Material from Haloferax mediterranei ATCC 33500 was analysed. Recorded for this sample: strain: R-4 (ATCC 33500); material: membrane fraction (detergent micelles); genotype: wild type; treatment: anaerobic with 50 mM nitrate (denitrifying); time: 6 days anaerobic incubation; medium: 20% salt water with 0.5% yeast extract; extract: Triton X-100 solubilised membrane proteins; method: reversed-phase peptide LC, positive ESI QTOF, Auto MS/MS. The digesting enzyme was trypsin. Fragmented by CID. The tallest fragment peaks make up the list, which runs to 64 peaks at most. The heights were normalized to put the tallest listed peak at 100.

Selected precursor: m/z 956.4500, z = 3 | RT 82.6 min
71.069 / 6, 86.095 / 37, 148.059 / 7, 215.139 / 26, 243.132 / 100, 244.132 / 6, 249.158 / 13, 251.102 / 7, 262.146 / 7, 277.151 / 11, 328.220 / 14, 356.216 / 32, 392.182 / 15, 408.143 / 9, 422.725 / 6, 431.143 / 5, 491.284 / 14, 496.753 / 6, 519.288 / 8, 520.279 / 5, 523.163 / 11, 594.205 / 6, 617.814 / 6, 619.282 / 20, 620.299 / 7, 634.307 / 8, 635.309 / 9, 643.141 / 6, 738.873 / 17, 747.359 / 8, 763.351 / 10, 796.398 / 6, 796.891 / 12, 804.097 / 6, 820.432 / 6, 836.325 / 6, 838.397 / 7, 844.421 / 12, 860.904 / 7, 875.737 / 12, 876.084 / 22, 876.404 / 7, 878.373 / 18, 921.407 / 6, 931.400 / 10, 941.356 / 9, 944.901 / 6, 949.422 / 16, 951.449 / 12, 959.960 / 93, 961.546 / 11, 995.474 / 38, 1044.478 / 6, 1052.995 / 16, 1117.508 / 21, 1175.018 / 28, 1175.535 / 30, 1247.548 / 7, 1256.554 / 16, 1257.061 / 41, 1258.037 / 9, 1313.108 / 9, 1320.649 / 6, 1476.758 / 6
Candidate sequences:
- LEIYDEDAPTEN[Deamidated]GVSLEFPKPMESR: 98%
PTMs: deamidation on N12
Calculated mass: 2866.3219 Da
Error: +2.2 ppm
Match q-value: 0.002
Observed mass: 2866.328 Da
Residues whose order the peaks leave open: L1-E2, P9-T10, G13-V14, S15-F18, P19-K20, P21-E23, S24-R25
Peak labels:
86.10	L/I immonium
215.14	a2
243.13	b2
249.16	int(IY-CO)
262.15	y2
277.15	int(IY)
328.22	a3
356.22	b3
392.18	int(IYD)
422.73	y7^2+
491.28	a4
519.29	b4
523.16	int(YDED)
619.28	y5
634.31	b5
738.87	y13^2+
763.35	b6
796.40	y14^2+
844.42	y7
860.90	y15^2+
875.74	y23^3+
878.37	b7
931.40	b8-H2O
949.42	b8
951.45	y17-NH3^2+
959.96	y17^2+
995.47	y18^2+
1044.48	y19-NH3^2+
1053.00	y19^2+
1117.51	y20^2+
1175.02	y21^2+
1247.55	y22-H2O^2+
1256.55	y22^2+
1257.06	y22^2+ 13C
1313.11	y23^2+
1320.65	y11
1476.76	y13